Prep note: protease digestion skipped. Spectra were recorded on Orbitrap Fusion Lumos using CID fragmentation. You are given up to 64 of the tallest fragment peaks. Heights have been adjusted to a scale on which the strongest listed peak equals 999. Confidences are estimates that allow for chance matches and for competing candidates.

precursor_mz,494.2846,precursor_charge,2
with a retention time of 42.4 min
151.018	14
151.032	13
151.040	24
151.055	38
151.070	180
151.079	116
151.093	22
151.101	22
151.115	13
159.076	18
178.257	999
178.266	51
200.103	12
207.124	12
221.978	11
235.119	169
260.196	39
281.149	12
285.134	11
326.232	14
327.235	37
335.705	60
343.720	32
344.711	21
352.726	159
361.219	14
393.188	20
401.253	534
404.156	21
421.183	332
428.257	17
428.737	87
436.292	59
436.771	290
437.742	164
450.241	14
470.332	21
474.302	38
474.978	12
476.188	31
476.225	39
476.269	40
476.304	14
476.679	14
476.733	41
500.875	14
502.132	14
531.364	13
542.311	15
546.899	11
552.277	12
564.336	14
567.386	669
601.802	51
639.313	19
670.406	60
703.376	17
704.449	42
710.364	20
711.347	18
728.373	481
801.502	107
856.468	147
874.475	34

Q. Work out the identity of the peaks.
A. 260.196 -> y2 | 470.332 -> y4 | 567.386 -> y5 | 704.449 -> y6 | 352.726 -> y6^2+ | 801.502 -> y7 | 401.253 -> y7^2+ | 436.771 -> y8^2+ | 421.183 -> b4 | 728.373 -> b7 | 856.468 -> b8 | 428.737 -> b8^2+ | 428.257 -> y8-NH3^2+ | 710.364 -> b7-H2O | 159.076 -> a2 | 393.188 -> a4 | 207.124 -> internal-PH-CO | 235.119 -> internal-PH | 436.292 -> internal-PPLK | 542.311 -> internal-PHPPL | 670.406 -> internal-PHPPLK

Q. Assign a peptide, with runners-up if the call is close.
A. {"DAPHPPLKI": 0.99}

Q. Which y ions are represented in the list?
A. y2, y4, y5, y6, y7 and y8.

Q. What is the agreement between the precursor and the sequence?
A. Calc. m/z 494.2847, error -0.3 ppm.